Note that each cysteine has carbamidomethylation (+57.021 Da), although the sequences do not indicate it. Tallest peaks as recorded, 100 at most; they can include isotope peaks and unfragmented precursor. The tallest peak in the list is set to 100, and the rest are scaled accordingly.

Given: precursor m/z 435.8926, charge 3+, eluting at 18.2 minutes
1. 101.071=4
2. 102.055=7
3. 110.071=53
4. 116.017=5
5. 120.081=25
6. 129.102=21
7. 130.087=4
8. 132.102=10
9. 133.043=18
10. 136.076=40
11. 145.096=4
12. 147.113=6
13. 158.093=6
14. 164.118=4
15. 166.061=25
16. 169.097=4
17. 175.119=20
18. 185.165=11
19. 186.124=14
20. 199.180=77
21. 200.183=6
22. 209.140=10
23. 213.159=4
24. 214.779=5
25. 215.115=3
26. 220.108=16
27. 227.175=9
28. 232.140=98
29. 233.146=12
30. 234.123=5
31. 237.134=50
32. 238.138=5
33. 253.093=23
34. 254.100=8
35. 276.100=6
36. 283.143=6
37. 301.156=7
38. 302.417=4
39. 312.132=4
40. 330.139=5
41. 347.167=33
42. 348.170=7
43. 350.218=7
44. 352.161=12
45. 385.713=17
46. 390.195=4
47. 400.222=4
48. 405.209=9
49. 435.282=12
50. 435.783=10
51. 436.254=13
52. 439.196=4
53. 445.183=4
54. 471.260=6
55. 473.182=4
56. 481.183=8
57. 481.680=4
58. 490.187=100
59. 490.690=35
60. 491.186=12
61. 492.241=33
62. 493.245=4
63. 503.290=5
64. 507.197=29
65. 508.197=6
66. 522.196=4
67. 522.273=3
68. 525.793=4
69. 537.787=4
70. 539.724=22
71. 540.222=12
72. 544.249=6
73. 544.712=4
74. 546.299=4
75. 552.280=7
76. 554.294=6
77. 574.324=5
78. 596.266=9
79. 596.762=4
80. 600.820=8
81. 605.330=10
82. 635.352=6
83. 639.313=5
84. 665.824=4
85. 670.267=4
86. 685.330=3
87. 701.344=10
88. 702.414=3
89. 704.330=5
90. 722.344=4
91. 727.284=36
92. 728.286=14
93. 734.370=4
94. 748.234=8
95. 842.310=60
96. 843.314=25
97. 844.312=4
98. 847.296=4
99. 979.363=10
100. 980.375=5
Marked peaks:
102.055	imm E
158.093	y1-17
169.097	b2-17
175.119	y1
186.124	b2
283.143	b3-18
301.156	b3
400.222	b4
405.209	y3
471.260	b5
492.241	y4
493.245	y4+i
554.294	b6-18
605.330	y5
701.344	b7
734.370	y6
Rank 1: KGN(+0.98)VATEISTER (confidence 90%)
Modifications: deamidation on N3
Formula: C53H92N16O22
Calculated monoisotopic mass: 1304.6572 Da
Share of listed intensity explained: 11%
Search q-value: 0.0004
Source protein: Apolipoprotein B-100 (APOB, P04114)
Protein positions: 196-207
Taxon: Homo sapiens
Observed mass: 1304.656 Da

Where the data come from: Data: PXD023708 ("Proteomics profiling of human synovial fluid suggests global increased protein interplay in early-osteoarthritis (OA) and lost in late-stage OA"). The sample is from Homo sapiens. The sample: material: synovial fluid; clinical group: knee osteoarthritis. Protein cleavage by trypsin. MS instrument: Q Exactive HF-X | fragmentation: HCD.